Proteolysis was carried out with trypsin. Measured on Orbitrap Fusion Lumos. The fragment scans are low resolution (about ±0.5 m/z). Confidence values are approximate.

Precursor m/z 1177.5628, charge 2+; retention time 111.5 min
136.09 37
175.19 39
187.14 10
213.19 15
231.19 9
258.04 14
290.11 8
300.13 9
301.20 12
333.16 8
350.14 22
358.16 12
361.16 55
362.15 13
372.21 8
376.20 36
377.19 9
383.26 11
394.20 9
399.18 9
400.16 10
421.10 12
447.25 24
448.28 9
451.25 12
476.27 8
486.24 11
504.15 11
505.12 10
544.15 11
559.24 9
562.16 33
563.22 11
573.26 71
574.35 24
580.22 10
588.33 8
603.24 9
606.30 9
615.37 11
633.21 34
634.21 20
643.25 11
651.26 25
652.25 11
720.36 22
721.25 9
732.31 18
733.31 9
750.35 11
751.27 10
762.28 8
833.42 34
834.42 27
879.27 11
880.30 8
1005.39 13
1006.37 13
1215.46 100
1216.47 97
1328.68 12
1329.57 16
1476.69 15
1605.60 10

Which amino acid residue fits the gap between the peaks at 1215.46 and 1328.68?
Difference 113.22, in line with leucine or isoleucine (L/I) (residue mass 113.08).

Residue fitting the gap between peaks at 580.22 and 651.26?
The gap amounts to 71.04; the matching residue is alanine (A) at residue mass 71.04.

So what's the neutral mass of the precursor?
2353.111 Da, calculated as (m/z − 1.00728) × 2.

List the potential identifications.
ETYADAVEFLPLGDLFPDADR 0.99

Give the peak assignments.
{"1215.46": "y11", "573.26": "y5", "361.16": "y3", "175.19": "y1", "136.09": "immonium Y", "376.20": "b3-H2O", "633.21": "b6-H2O", "833.42": "y7", "562.16": "b5-H2O", "651.26": "b6", "574.35": "y5 iso1", "447.25": "b4-H2O", "720.36": "y6", "732.31": "b7-H2O", "213.19": "b2-H2O", "362.15": "y3 iso1", "1005.39": "y9", "1328.68": "y12", "652.25": "b6 iso1", "563.22": "b5-H2O iso1", "750.35": "b7", "580.22": "b5", "231.19": "b2", "394.20": "b3", "377.19": "b3-H2O iso1", "721.25": "y6 iso1", "448.28": "b4-H2O iso1", "733.31": "b7-H2O iso1", "476.27": "y4", "290.11": "y2"}

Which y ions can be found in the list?
y1, y2, y3, y4, y5, y6, y7, y9, y11 and y12.